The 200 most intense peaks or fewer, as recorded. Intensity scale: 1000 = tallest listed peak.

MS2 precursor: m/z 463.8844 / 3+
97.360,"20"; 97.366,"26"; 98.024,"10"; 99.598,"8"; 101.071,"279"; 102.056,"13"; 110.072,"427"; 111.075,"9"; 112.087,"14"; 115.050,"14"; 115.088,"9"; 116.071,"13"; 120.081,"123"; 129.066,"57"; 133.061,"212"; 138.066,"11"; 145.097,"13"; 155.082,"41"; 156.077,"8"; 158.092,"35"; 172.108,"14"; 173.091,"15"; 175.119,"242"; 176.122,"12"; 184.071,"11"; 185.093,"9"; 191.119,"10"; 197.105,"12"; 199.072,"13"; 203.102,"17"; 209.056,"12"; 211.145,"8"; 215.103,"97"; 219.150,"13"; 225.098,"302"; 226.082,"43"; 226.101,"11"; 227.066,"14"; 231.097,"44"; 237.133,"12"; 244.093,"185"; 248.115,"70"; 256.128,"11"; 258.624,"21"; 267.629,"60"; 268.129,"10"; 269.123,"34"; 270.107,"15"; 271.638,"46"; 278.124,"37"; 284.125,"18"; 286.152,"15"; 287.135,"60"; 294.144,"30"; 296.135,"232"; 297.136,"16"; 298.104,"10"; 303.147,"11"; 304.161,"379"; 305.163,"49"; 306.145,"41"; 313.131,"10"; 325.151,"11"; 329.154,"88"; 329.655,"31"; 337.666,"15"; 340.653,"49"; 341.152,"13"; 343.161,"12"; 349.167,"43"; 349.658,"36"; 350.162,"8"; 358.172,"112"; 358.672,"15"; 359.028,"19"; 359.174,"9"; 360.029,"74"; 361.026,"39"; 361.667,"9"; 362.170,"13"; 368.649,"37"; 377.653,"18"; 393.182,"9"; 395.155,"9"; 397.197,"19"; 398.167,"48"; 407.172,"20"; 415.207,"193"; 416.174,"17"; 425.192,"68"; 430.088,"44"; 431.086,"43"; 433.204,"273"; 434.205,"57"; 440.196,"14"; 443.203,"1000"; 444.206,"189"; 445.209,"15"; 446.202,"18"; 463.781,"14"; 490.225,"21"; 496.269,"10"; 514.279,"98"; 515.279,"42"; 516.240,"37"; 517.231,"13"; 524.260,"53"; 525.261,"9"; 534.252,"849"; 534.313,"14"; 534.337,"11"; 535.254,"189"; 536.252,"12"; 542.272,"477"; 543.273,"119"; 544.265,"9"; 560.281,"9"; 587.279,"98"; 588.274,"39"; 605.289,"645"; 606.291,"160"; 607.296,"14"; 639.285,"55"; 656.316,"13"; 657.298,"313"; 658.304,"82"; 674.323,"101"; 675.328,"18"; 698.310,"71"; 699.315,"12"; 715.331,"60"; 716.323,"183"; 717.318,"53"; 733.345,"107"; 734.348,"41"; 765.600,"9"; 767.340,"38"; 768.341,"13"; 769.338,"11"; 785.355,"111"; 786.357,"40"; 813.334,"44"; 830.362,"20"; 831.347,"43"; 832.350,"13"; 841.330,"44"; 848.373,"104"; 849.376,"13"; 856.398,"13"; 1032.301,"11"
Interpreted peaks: y1 +R = 175.119 | y2 +E = 304.161 | y3 +E = 433.204 | y4 +T = 534.252 | y4++ = 267.629 | y5 +A = 605.289 | y5++ = 303.147 | y6 +Q = 733.345 | y7 +D = 848.373 | b2 +HS = 225.098 | b3 +A = 296.135 | b4 +F = 443.203 | b5 +V = 542.272 | b5++ = 271.638 | b6 +D = 657.298 | b6++ = 329.154 | b7 +Q = 785.355 | b7++ = 393.182 | b8 +A = 856.398 | y1-NH3 = 158.092 | y2-H2O = 286.152 | y2-NH3 = 287.135 | y3-NH3 = 416.174 | y4-H2O = 516.240 | y4-H2O++ = 258.624 | y5-H2O = 587.279 | y5-H2O++ = 294.144 | y6-H2O = 715.331 | y6-NH3 = 716.323 | y6-H2O++ = 358.172 | y7-H2O = 830.362 | y7-NH3 = 831.347 | b3-H2O = 278.124 | b4-H2O = 425.192 | b5-H2O = 524.260 | b6-H2O = 639.285 | b7-H2O = 767.340 | a2 = 197.105 | a4 = 415.207 | a5 = 514.279 | int AT-CO = 145.097 | int AT-H2O = 155.082 | int AT = 173.091 | int TE-CO = 203.102 | int VD = 215.103 | int TE = 231.097 | int DQ = 244.093 | int SAF = 306.145 | int VDQ = 343.161 | int FVD = 362.170 | int FVDQ = 490.225 | imm(Q) = 101.071 | imm(E) = 102.056 | imm(H) = 110.072 | imm(R-NH3) = 112.087 | imm(F) = 120.081 | imm(H) M+1 = 111.075 | y1 M+1 = 176.122 | b2 M+1 = 226.101 | y4++ M+1 = 268.129 | b3 M+1 = 297.136 | y2 M+1 = 305.163 | b6++ M+1 = 329.655 | y6-H2O++ M+1 = 358.672 | y6-H2O++ M+2 = 359.174 | y3 M+1 = 434.205 | b4 M+1 = 444.206 | b4 M+2 = 445.209 | a5 M+1 = 515.279 | b5-H2O M+1 = 525.261 | y4 M+1 = 535.254 | y4 M+2 = 536.252 | b5 M+1 = 543.273 | y5 M+1 = 606.291 | y5 M+2 = 607.296 | b6 M+1 = 658.304 | y6 M+1 = 734.348 | b7-H2O M+1 = 768.341 | b7-H2O M+2 = 769.338 | b7 M+1 = 786.357 | y7-NH3 M+1 = 832.350 | y7 M+1 = 849.376
Rank 1: HSAFVDQATEER (prob. 99%)
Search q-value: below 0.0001
Protein match: 2-oxoglutarate dehydrogenase E1 component (Pden_0555, A1AZH3)
Location: 669-680
Residues whose order the peaks leave open: H1-S2

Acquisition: This sample is of Paracoccus denitrificans SD1 origin. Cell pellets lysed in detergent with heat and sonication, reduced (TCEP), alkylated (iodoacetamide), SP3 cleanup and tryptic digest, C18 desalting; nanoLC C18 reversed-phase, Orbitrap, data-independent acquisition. Experimental condition: material: cells. The protease here was trypsin. MS/MS on Orbitrap Exploris 480, fragmentation by HCD.